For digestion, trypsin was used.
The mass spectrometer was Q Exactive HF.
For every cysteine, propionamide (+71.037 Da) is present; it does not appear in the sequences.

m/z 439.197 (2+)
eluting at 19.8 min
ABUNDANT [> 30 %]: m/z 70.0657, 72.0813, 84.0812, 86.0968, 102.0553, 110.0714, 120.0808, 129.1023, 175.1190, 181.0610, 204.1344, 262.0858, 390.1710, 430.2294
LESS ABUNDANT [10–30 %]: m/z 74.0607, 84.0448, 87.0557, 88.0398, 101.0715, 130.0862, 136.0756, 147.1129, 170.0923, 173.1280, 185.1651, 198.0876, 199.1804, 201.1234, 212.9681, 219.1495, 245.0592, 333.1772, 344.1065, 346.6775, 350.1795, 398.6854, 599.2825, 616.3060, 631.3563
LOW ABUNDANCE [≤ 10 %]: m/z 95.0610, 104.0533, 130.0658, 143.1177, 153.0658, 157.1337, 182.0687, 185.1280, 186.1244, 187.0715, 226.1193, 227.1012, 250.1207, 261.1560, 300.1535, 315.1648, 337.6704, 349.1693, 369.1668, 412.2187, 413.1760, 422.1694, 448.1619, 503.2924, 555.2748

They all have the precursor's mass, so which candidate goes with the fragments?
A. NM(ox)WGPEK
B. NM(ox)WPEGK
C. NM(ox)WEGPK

Candidate B: NM(ox)WPEGK. b and y ion matches: 5 for A, 7 for B and 5 for C.

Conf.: 99%
Fragment assignments: 430.2294 [y4]; 204.1344 [y2]; 129.1023 [y1-H2O]; 262.0858 [b2]; 84.0812 [Imm-K-NH3]; 70.0657 [Imm-P]; 102.0553 [Imm-E]; 616.3060 [y5]; 147.1129 [y1]; 87.0557 [a1]; 84.0448 [Imm-E-H2O]; 198.0876 [b2-CH4SO]; 245.0592 [b2-NH3]; 130.0862 [y1-NH3]; 333.1772 [y3]; 599.2825 [y5-NH3]; 104.0533 [Imm-M]; 315.1648 [y3-H2O]; 412.2187 [y4-H2O]; 186.1244 [y2-H2O]; 448.1619 [b3]